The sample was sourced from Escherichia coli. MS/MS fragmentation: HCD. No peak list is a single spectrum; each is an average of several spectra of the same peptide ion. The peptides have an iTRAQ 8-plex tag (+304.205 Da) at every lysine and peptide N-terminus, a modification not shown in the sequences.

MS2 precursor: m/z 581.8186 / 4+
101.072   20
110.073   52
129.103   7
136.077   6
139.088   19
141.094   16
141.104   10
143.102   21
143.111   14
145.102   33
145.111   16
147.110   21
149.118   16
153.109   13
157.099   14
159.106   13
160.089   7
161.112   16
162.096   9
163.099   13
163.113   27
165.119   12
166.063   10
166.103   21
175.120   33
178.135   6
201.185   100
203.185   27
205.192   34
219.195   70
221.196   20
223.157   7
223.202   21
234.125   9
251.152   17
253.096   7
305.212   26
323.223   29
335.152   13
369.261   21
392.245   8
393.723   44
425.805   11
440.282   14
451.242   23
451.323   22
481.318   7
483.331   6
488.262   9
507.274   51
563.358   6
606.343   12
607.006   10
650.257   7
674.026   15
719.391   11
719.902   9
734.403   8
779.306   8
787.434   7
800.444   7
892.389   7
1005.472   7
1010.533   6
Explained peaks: 175.120 [y1]; 488.262 [y4]; 393.723 [y7++]; 451.242 [y8++]; 392.245 [b1]; 507.274 [b2]; 606.343 [b3]; 734.403 [b4]; 787.434 [b5-H2O]; 101.072 [imm(Q)]; 305.212 [cleaved tag]
Call: SDVQAAKDDAARANQR
Confidence: 0.99
Other possibilities: -
PTMs: only the fixed ones; Elemental formula: C81[13C]14H162N32[15N]2O33; Calculated mass: 2323.2454 Da; Bonds covered: 8 of 15; Source protein: Major outer membrane lipoprotein Lpp (lpp, P69776); Protein positions: 53-68; Protein's organism: Escherichia coli